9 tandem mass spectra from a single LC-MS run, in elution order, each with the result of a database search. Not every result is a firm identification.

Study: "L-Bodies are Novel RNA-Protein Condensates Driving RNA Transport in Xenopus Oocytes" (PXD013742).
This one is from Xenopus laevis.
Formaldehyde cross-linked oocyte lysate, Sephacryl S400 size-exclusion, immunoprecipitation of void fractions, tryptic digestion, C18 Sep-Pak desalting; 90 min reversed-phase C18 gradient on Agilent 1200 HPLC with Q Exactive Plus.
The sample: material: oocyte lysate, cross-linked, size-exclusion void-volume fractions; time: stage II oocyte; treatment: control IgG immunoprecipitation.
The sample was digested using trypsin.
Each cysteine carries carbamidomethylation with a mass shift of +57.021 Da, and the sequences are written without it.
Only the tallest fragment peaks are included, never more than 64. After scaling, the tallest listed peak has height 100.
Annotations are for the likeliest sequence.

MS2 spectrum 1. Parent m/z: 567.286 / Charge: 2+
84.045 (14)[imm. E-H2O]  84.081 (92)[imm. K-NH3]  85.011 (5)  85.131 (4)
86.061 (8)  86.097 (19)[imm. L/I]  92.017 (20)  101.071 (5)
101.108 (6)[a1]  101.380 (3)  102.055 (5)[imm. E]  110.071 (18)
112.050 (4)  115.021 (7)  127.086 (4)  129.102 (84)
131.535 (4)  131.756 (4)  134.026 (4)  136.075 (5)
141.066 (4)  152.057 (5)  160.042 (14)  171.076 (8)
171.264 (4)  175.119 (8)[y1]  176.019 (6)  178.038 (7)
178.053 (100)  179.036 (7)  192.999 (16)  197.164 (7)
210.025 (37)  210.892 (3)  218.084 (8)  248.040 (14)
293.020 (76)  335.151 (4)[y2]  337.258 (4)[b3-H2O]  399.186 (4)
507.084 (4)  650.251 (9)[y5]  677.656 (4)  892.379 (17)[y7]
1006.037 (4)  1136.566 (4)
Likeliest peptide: KLLEGEECR [0.75]

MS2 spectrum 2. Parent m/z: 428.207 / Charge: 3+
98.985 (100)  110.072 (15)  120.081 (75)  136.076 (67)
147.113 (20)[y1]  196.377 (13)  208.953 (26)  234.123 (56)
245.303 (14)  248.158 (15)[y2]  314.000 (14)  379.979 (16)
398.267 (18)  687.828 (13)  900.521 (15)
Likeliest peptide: GGVGDASSTTTTTK [0.60]

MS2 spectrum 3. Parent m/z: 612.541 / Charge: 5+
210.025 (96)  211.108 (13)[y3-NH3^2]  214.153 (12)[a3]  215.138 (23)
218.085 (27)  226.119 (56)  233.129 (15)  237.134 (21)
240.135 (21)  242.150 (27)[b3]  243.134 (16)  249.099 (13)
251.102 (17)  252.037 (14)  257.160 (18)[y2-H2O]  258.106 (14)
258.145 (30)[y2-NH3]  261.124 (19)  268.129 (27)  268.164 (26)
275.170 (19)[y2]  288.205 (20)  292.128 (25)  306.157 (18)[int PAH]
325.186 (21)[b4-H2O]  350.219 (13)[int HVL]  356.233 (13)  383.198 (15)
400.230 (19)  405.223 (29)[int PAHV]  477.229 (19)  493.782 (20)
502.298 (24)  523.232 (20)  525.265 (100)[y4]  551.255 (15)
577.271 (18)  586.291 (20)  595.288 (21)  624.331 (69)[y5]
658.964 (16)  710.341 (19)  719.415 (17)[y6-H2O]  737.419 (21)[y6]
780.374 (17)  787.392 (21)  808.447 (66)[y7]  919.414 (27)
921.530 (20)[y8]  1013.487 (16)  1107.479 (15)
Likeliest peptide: AVATIKPAHVLQEKEEQHQIAIVSYQK [0.90]
Share of listed intensity explained: 39% | Cleavages seen: 7 of 26 | Species: Xenopus laevis

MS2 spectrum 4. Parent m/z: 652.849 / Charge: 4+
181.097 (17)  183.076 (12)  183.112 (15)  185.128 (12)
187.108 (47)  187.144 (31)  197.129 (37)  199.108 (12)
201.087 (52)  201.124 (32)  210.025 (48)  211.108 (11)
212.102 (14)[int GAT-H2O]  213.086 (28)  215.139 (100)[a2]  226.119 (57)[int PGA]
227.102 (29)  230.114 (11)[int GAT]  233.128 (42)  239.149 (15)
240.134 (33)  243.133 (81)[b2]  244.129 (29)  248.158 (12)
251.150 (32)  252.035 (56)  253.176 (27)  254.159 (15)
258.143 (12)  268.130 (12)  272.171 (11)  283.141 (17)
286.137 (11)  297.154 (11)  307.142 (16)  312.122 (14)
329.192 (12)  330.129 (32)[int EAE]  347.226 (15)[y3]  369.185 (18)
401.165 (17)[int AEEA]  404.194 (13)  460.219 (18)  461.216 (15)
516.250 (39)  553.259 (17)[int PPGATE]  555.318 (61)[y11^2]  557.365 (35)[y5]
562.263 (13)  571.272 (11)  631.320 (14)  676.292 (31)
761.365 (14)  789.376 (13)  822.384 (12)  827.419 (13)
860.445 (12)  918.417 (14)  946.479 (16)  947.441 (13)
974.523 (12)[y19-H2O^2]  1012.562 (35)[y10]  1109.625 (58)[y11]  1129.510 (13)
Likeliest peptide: IEAEEAIKGMNGQKPPGATEPITVK [0.60]

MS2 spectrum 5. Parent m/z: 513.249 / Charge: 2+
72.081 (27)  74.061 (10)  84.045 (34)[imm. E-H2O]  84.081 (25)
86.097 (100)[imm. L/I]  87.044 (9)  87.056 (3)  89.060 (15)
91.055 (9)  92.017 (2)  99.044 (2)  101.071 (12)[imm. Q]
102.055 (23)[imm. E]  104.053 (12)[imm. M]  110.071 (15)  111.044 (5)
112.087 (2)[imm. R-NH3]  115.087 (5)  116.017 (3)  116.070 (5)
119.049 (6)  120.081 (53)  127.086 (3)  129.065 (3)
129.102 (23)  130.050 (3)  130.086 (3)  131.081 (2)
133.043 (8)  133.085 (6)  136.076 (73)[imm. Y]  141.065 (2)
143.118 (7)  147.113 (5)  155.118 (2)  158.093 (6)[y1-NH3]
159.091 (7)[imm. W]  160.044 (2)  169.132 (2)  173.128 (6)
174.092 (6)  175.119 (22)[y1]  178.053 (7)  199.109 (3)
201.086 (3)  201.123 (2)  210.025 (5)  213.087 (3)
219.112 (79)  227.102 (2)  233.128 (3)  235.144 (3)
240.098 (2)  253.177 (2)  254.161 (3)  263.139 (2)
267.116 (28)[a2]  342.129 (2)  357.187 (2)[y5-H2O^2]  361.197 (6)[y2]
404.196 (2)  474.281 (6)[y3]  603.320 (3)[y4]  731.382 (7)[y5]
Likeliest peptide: YMQELWR [0.80]

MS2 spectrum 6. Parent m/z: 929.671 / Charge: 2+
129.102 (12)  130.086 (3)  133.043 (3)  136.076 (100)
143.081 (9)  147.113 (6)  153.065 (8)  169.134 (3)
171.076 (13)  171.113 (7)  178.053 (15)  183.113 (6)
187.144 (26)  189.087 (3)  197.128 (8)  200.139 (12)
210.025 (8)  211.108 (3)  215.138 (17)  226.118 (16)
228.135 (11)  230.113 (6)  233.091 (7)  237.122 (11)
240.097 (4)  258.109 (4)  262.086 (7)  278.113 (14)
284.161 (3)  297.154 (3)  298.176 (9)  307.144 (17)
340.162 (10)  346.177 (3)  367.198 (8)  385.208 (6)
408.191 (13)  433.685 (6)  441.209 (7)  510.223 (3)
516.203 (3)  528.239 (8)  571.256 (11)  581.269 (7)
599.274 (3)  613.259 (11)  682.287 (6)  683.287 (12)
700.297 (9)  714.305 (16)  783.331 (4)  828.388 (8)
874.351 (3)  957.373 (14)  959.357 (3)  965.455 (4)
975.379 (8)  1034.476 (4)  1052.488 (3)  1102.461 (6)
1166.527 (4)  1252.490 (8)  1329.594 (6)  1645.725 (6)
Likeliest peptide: none found

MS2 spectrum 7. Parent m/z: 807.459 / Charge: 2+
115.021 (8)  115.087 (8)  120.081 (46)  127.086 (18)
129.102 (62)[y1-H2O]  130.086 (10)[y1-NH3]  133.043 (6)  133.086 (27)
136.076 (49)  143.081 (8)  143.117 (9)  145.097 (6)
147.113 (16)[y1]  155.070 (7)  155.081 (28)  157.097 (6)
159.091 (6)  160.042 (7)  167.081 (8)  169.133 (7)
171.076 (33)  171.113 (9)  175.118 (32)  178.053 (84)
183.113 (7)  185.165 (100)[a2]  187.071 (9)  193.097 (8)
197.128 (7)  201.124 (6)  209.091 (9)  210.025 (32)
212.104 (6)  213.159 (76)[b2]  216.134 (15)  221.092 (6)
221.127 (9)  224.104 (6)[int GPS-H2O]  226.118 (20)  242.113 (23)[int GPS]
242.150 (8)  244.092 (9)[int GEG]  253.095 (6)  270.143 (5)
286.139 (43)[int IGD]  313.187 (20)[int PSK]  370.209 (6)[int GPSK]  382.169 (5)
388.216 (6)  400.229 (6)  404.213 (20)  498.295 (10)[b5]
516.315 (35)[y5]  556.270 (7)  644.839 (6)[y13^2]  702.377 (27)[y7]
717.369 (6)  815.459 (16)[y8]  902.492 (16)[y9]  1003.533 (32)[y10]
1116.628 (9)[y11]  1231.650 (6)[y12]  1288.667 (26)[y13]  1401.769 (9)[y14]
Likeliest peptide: LVIGDITSLGEGPSKK [0.99]
Share of listed intensity explained: 48% | Cleavages seen: 10 of 15

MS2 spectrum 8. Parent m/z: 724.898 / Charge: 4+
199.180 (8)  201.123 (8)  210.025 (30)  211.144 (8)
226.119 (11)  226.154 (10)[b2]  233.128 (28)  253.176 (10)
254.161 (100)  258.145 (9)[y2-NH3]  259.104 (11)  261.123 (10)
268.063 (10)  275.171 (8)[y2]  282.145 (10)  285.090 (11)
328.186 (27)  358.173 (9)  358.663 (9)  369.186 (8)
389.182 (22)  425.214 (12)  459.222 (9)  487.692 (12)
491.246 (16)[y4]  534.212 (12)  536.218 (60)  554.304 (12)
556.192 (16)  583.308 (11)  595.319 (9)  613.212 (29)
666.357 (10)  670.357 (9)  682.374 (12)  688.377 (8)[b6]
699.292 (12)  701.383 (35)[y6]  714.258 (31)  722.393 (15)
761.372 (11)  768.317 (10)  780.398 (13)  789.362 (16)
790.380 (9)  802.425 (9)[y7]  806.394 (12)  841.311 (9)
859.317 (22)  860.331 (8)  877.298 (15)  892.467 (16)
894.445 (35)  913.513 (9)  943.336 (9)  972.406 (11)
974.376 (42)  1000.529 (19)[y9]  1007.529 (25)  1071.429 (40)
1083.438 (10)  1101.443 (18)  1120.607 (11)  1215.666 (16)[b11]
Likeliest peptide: KPLPDHVSIVEPKDEIVPTTPISEQK [0.90]
Share of listed intensity explained: 12% | Cleavages seen: 8 of 25

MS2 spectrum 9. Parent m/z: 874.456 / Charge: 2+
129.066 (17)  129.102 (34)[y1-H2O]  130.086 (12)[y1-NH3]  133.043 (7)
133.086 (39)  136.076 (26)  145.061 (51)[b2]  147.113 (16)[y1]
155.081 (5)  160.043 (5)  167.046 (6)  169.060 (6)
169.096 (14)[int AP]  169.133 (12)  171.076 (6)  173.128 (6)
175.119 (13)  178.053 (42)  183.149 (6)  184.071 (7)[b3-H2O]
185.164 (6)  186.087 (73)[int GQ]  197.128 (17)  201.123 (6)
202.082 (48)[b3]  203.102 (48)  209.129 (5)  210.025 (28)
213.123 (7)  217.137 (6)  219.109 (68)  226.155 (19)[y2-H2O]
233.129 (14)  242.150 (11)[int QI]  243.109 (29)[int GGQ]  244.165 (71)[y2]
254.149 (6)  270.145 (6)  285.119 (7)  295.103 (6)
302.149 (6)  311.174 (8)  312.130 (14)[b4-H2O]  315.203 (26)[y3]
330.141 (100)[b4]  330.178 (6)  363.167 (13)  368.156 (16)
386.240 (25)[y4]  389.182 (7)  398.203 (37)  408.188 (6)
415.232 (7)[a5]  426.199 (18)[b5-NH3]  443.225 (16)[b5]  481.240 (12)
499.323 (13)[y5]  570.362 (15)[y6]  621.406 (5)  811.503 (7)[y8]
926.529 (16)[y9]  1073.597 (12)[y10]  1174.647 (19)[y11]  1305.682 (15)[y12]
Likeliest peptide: SGGQIMTFDQLALAAPK [0.99]
Share of listed intensity explained: 56% | Cleavages seen: 14 of 16